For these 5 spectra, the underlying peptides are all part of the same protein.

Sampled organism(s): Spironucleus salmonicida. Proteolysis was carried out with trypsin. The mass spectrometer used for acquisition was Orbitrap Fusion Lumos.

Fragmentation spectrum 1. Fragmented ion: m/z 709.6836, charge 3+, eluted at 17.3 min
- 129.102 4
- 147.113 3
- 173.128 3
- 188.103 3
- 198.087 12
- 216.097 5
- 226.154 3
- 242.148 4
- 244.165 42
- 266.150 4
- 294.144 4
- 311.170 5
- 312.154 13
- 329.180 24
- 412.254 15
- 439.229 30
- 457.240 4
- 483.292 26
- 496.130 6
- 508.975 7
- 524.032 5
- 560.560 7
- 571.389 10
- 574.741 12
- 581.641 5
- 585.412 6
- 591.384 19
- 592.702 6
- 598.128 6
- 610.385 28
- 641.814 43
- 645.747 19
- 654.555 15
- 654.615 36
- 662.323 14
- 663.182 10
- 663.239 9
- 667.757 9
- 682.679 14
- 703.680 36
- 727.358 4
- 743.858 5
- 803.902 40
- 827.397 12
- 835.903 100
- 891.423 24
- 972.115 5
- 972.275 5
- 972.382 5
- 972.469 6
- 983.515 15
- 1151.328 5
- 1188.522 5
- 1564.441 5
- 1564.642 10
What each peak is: 147.113 [y1]; 244.165 [y2]; 412.254 [y4]; 483.292 [y5]; 242.148 [y5^2+]; 727.358 [y7]; 983.515 [y9]; 743.858 [y13^2+]; 835.903 [y15^2+]; 216.097 [b2]; 329.180 [b3]; 457.240 [b4]; 129.102 [y1-18]; 226.154 [y2-18]; 803.902 [y15-64^2+]; 827.397 [y15-17^2+]; 891.423 [y16-17^2+]; 198.087 [b2-18]; 311.170 [b3-18]; 312.154 [b3-17]; 439.229 [b4-18]; 188.103 [a2]; 703.680 [p-18^3+]; 266.150 [int. PAP]
Putative peptide: QSLQPSNM[+15.9949]EIKQEDAPAPK
Certainty: 0.99
Other candidates: none found

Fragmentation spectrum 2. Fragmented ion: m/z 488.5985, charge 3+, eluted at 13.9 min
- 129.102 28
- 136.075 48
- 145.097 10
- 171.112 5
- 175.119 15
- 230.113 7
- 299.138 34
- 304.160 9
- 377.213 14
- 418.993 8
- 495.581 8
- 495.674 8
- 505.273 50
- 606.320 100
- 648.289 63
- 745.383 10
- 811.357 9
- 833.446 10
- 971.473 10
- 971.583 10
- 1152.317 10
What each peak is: 175.119 [y1]; 377.213 [y3]; 505.273 [y4]; 606.320 [y5]; 833.446 [y7]; 745.383 [b7]; 145.097 [a2]; 230.113 [int. TQ]
Putative peptide: TAKTTQNLTQTTR
Certainty: 0.99
Other candidates: none found

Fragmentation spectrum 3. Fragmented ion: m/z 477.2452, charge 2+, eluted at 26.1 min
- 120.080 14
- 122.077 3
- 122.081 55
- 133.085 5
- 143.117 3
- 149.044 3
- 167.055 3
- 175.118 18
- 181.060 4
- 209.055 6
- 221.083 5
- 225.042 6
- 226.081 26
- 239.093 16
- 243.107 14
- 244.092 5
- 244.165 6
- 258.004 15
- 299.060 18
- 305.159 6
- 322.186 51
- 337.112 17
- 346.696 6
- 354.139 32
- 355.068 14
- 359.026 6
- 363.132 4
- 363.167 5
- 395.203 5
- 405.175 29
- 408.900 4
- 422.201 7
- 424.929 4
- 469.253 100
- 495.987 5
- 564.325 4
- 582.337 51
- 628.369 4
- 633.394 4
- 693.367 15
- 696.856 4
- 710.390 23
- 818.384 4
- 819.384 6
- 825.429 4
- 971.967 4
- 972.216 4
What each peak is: 175.118 [y1]; 322.186 [y2]; 469.253 [y3]; 582.337 [y4]; 710.390 [y5]; 244.092 [b2]; 305.159 [y2-17]; 564.325 [y4-18]; 693.367 [y5-17]; 226.081 [b2-18]; 354.139 [b3-18]; 243.107 [int. NQ]; 120.080 [Imm-F]
Putative peptide: ENQLFFR
Certainty: 0.99
Other candidates: none found

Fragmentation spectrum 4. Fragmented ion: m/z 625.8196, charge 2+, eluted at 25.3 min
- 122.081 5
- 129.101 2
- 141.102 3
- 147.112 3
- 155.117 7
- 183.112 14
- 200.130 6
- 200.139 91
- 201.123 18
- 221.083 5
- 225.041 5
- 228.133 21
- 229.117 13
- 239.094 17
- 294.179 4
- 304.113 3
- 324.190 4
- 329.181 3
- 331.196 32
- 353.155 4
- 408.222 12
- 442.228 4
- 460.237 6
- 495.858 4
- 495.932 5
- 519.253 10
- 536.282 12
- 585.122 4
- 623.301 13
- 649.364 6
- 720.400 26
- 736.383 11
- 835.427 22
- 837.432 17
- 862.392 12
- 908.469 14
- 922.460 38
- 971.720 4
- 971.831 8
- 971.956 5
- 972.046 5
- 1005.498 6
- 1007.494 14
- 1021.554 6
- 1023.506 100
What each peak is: 147.112 [y1]; 294.179 [y2]; 408.222 [y3]; 536.282 [y4]; 649.364 [y5]; 720.400 [y6]; 835.427 [y7]; 922.460 [y8]; 1023.506 [y9]; 228.133 [b2]; 329.181 [b3]; 129.101 [y1-18]; 519.253 [y4-17]; 1005.498 [y9-18]; 200.139 [a2]; 304.113 [int. TSD]
Putative peptide: NITSDALQNFK
Certainty: 0.99
Other candidates: none found

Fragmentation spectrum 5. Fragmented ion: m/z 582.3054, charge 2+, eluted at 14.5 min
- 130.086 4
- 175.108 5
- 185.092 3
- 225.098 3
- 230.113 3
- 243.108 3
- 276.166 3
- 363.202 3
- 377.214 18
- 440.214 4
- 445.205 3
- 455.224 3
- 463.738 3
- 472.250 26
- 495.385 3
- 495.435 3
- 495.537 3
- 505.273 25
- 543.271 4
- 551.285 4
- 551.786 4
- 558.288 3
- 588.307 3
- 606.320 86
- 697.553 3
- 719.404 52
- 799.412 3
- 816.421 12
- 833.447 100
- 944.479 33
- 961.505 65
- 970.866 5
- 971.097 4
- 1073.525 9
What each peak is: 276.166 [y2]; 377.214 [y3]; 505.273 [y4]; 606.320 [y5]; 719.404 [y6]; 833.447 [y7]; 961.505 [y8]; 445.205 [b4]; 558.288 [b5]; 588.307 [y5-18]; 816.421 [y7-17]; 944.479 [y8-17]; 472.250 [y8-18^2+]; 185.092 [b2-18]; 175.108 [a2]; 230.113 [int. TQ]; 243.108 [int. QN]
Putative peptide: TTQNLTQTTR
Certainty: 0.99
Other candidates: none found

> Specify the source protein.
Kinase (SS50377_17803, V6LDD9).

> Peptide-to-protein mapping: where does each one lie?
QSLQPSNMEIKQEDAPAPK (524-542), TAKTTQNLTQTTR (619-631), TTQNLTQTTR (622-631), NITSDALQNFK (632-642), ENQLFFR (792-798).

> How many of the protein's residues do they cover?
5% coverage, from 50 of 1079 residues.